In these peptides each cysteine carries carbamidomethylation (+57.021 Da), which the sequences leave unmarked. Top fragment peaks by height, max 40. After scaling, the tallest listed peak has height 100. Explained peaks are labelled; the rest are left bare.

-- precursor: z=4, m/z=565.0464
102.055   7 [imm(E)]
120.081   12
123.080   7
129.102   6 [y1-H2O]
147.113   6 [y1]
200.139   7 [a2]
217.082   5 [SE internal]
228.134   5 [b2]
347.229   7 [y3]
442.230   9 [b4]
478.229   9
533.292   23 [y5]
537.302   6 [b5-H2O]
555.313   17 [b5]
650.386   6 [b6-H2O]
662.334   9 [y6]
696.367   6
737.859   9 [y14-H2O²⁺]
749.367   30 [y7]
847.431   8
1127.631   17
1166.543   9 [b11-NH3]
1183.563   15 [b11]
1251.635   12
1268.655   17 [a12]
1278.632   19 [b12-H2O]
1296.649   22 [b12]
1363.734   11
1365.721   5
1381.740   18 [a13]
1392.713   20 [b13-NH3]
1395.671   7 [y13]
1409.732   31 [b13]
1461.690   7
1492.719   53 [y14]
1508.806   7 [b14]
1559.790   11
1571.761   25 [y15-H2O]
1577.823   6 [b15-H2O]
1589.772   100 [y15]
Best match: QVVDIIPPGPELLVSEGESIK with a calcium ion in place of two protons (+37.947 Da); the site is not settled
Confidence in the match: 90%
Alternatives: none

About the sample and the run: The origin of the sample is Nicotiana benthamiana. The study isolates plant Cajal bodies from Nicotiana benthamiana leaves by fluorescence-activated nuclei and particle sorting of coilin-GFP-labelled particles and profiles them by label-free proteomics against nuclear input and negative-control samples. TurboID proximity labelling with Cajal body proteins as baits, against free TurboID, complements the isolated proteome. The deposited runs are search-engine peak list partitions, each pooling spectra from all samples of one experiment. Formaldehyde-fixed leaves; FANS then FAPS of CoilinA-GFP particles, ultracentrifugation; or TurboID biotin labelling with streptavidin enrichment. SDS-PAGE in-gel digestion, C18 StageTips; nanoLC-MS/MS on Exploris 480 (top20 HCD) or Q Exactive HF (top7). Recorded for this sample: material: leaf nuclear fractions and isolated Cajal bodies; extract: fluorescence-activated sorted nuclei and particles, crosslink reversed; method: label-free, Orbitrap Exploris 480, top20 HCD; pooled peak list. Enzyme used for proteolysis: trypsin. Charge deconvolution was applied to those fragments whose charge was readable.